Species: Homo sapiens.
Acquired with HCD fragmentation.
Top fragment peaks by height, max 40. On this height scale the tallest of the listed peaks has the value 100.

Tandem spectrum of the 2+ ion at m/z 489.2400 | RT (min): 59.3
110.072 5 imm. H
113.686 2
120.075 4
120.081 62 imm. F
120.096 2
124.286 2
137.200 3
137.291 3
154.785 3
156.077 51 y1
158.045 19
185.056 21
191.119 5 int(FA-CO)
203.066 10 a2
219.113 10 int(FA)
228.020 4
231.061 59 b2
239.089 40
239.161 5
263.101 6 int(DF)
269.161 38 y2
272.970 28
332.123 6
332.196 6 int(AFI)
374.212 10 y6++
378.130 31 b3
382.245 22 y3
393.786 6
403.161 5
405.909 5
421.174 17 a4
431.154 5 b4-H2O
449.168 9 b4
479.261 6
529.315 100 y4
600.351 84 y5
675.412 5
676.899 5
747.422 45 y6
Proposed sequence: N[+0.9840]DFAFILH
How sure: 50%
Not ruled out: N[+0.9840]DFAFLLH [50%]
The sequence fits with Ile and with Leu.